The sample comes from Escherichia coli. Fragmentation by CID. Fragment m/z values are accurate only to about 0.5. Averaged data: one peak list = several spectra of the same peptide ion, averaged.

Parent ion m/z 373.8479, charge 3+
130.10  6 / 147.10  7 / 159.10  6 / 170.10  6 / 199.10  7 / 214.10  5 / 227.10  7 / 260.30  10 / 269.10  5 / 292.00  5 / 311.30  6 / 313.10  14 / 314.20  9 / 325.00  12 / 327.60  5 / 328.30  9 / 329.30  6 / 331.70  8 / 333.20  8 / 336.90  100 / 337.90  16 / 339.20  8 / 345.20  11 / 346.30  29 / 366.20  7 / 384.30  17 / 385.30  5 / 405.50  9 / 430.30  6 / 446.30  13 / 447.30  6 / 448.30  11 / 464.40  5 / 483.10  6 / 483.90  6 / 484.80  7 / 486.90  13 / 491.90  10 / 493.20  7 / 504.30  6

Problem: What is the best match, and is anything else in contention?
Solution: M[Oxidation]YHPEWLK
Confidence in the match: fairly confident, 95%

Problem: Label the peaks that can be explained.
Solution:
* 147.10 = y1
* 159.10 = imm(W)
* 260.30 = y2
* 311.30 = b2
* 336.90 = y5 2+
* 405.50 = y6 2+
* 446.30 = y3
* 448.30 = b3
* 486.90 = y7 2+

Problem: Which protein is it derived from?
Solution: Adenosylmethionine-8-amino-7-oxononanoate aminotransferase (bioA, P12995), residues 222 to 229.

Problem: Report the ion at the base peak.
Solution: Ion: y5 2+. m/z: 336.90. Corresponds to the last 5 residues (PEWLK), charge 2+.